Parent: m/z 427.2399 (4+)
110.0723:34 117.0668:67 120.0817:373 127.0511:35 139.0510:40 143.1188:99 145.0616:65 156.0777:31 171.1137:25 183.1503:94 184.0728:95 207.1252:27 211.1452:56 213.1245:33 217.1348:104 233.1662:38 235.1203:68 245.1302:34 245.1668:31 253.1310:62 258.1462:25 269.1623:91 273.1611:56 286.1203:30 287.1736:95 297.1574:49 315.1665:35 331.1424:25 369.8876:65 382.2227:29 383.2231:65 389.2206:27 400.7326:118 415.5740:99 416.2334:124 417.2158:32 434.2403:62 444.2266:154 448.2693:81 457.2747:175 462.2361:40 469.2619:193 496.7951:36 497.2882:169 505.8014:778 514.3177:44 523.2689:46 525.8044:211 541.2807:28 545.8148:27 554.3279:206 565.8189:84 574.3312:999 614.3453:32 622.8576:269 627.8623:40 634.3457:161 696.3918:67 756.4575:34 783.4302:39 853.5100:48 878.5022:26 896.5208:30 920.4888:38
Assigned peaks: 156.0777 y1+ +H; 253.1310 y2+ +P; 634.3457 y5+ +PQR; 469.2619 y7++ +FR; 525.8044 y8++ +L; 574.3312 y9++ +P; 383.2231 y9+++; 622.8576 y10++ +P; 415.5740 y10+++; 696.3918 y11++ +F; 145.0616 b2+ +GS; 315.1665 b4+ +GL; 462.2361 b5+ +F; 235.1203 y2-H2O+; 920.4888 y7-NH3+; 565.8189 y9-NH3++; 614.3453 y10-NH3++; 127.0511 b2-H2O+; 184.0728 b3-H2O+; 297.1574 b4-H2O+; 444.2266 b5-H2O+; 541.2807 b6-H2O+; 117.0668 a2+; 287.1736 a4+; 434.2403 a5+; 143.1188 int GL-CO; 171.1137 int GL; 183.1503 int PL-CO; 211.1452 int PL; 217.1348 int FP-CO; 245.1302 int FP; 258.1462 int SGL; 382.2227 int RPQ; 514.3177 int PLFR; 110.0723 H immonium; 120.0817 F immonium
Proposed peptides: {"GSGLFPPLFRPQRPH": 0.99}
Calculated mass: 1704.9212 Da; Mass error: +5.4 ppm; Matched intensity: 62%; Bond coverage: 9 of 14; Protein match: Frizzled-10 (FZD10, Q9ULW2); Location: 161-175; Taxon: Homo sapiens

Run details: The sample was sourced from Homo sapiens. The fragmentation method was HCD.